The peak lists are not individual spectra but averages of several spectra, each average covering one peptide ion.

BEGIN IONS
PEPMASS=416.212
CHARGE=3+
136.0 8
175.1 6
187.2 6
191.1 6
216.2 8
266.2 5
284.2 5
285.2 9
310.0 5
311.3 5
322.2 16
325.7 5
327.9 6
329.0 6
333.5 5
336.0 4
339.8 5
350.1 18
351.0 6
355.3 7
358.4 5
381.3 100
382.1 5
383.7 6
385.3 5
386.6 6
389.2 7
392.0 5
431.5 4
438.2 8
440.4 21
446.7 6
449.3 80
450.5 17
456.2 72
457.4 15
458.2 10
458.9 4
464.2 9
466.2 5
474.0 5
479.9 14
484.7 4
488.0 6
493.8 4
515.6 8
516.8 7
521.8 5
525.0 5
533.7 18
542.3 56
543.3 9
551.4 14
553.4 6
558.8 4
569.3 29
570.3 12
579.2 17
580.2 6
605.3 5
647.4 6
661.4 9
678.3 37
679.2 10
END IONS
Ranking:
1. YWDNVLTAHK, 99%
Formula: C58H83N15O16 | Theoretical neutral mass: 1245.6142 Da | Share of listed intensity explained: 50% | Bond coverage: 6 of 9 | Protein match: U3 small nucleolar RNA-associated protein 21 homolog (SPCC1672.07, O14053) | Species: Schizosaccharomyces pombe | Stretches of unproven order: D3-N4, T7-A8, H9-K10
Ion assignments: imm(Y) = 136.0; y2 = 284.2; y5^2 = 285.2; a2 = 322.2; b2 = 350.1; b2 13C = 351.0; y8-H2O^2 = 440.4; y8^2 = 449.3; y4 = 456.2; y4 13C = 457.4; y9^2 = 542.3; y5 = 569.3; y5 13C = 570.3; b4 = 579.2; b4 13C = 580.2; b5 = 678.3; b5 13C = 679.2

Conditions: Species sampled: Schizosaccharomyces pombe. Fragmentation used: CID. Fragment m/z values are accurate only to about 0.5.